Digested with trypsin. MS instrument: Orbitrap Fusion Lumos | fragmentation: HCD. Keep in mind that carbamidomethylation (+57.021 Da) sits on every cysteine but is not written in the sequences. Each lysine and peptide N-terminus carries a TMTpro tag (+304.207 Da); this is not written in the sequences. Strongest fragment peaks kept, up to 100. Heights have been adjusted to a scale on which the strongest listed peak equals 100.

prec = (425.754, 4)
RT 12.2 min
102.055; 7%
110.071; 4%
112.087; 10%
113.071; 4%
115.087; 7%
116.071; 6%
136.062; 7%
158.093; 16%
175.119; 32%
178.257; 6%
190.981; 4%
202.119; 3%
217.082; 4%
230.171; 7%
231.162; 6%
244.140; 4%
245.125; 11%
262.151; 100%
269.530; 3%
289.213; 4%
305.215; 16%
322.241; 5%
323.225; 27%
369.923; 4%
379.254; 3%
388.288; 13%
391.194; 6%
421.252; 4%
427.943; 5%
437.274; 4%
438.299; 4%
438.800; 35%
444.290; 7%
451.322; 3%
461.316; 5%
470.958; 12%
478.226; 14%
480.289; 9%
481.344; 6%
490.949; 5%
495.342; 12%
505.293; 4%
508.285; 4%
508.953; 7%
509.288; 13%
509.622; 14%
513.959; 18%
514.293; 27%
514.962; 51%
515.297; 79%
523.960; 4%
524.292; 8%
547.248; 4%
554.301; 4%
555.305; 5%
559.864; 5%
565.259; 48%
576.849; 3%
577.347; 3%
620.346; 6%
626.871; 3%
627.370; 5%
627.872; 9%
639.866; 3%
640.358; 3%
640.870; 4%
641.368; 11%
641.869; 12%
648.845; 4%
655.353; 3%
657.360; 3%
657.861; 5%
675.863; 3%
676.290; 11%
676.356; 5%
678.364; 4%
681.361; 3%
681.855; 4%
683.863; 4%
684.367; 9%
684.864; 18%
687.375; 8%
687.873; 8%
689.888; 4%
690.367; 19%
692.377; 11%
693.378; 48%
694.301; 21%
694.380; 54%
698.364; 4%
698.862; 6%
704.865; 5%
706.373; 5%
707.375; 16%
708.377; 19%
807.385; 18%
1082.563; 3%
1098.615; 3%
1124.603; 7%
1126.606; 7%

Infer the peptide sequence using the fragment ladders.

The uncharged mass of the precursor at m/z 425.754 (4+) is 1698.987 Da.

y series | from C-terminus | start H2O + H+ (19.018):
y1 175.119: +156.101 = R
y2 262.151: +87.032 = S
y3 391.194: +129.043 = E
y4 478.226: +87.032 = S
y5 565.259: +87.033 = S
y6 694.301: +129.042 = E
y7 807.385: +113.084 = L/I
Difference between MH+ and the last y ion: 892.61 = a gap, perhaps K(+304.21) + R, after taking off the terminal +304.21

Partial sequence: [892.61 Da]LESSESR. I and L are not distinguished.

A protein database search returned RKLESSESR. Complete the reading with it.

The gap of 892.61 is (+304.21)-RK(+304.21), calculated 892.610.
Whole peptide: calculated 1698.987 Da, measured 1698.987.

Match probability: 99%
Assignments:
ion	m/z
y2	262.151
y5	565.259
b2-NH3++	438.800
y1	175.119
y6	694.301
y7	807.385
tag ion	305.215
y1-NH3	158.093
y4	478.226
b3-NH3++	495.342
y6-H2O	676.290
y2-NH3	245.125
imm(R-NH3)	112.087
b7+++	480.289
imm(E)	102.055
b1++	231.162
y8++	620.346
y3	391.194
b1	461.316
b4-NH3++	559.864
y5-H2O	547.248
b6+++	437.274
precursor-H2O++++	421.252
y2-H2O	244.140
b4+++	379.254